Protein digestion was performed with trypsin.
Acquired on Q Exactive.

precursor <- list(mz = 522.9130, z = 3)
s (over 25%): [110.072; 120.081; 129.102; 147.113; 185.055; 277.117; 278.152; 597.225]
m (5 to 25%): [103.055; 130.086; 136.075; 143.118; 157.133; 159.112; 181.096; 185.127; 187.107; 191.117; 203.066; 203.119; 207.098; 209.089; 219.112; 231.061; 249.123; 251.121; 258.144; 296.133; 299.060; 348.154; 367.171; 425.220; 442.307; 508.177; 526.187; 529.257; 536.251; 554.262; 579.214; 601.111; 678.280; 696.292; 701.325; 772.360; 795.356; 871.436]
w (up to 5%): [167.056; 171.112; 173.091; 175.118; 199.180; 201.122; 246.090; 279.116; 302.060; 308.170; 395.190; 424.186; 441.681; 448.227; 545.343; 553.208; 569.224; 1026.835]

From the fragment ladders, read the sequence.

Neutral mass 1565.717 Da (precursor m/z 522.9130, 3+).

The y-ion series, read from the C-terminus, with a start of 19.018 (water plus a proton):
y1 147.113: +128.095 = K
y2 278.152: +131.039 = M
y3 425.220: +147.068 = F
y4 554.262: +129.042 = E
y5 701.325: +147.063 = F
y6 772.360: +71.035 = A
y7 871.436: +99.076 = V
Last y -> MH+ (whole peptide): 695.29 = a gap, left open

The b series goes from the N-terminus, and its starting value is a proton (1.007):
b2 231.061: +230.054 = possibly D + D
b 526.187: +295.126 = a gap, left open
b 597.225: +71.038 = A
b 696.292: +99.067 = V
b 795.356: +99.064 = V

These steps get as far as (230.054 Da)(295.126 Da)AVVAFEFMK, leaving the gaps open.

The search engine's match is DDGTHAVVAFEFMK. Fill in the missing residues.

230.054 Da is DD, whose residues add up to 230.054.
295.126 Da is GTH, whose residues add up to 295.128.
Total: 1565.718 Da calculated, 1565.717 Da from the precursor.

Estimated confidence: 0.99
Fragment assignments:
ion	m/z
y(1)	147.113
y(2)	278.152
y(3)	425.220
y(4)	554.262
y(5)	701.325
y(6)	772.360
y(7)	871.436
b(2)	231.061
b(5)	526.187
b(6)	597.225
b(7)	696.292
b(8)	795.356
y(1)-18	129.102
y(1)-17	130.086
y(4)-18	536.251
b(5)-18	508.177
b(6)-18	579.214
b(7)-18	678.280
a(2)	203.066
int. AV-28	143.118
int. AV	171.112
int. AF-28	191.117
int. AF	219.112
int. FE-28	249.123
int. FM-28	251.121
int. FE	277.117
int. FM	279.116
int. GTH	296.133
int. HAV	308.170
int. AFE	348.154
int. GTHA	367.171
int. FEF	424.186
immonium H	110.072
immonium F	120.081